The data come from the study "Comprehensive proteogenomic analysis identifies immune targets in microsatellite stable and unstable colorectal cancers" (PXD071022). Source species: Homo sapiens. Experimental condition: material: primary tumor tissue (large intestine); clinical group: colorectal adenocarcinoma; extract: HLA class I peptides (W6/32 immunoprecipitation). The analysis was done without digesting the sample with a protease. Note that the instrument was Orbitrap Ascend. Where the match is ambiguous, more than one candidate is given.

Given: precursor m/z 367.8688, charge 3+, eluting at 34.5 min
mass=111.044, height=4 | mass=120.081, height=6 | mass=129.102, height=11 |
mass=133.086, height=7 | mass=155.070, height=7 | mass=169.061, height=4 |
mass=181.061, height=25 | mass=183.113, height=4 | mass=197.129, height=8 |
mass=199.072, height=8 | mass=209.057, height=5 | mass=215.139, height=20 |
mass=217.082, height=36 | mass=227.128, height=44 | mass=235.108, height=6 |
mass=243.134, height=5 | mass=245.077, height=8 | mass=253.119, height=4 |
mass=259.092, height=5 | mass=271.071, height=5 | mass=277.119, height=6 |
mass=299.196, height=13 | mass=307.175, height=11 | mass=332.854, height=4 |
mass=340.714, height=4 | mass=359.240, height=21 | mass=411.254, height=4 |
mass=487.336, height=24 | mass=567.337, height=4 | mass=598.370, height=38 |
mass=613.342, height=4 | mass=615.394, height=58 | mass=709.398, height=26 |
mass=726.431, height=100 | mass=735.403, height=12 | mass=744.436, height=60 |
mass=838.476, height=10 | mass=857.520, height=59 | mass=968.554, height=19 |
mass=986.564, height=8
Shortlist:
  DELEQKRAL (prob. 0.99)
Theoretical neutral mass: 1100.5826 Da; Precursor mass error: +1.8 ppm; Cleavages seen: 6 of 8; From protein: tRNA selenocysteine 1-associated protein 1 (TRNAU1AP, Q9NX07); Residues: 146-154; Organism: Homo sapiens; Neutral mass: 1100.585 Da
Assigned peaks: 215.139: int EL-CO, 217.082: a2, 243.134: int EL, 245.077: b2, 359.240: y3, 487.336: y4, 598.370: y5-NH3, 615.394: y5, 726.431: y6-H2O, 744.436: y6, 857.520: y7, 968.554: y8-H2O, 986.564: y8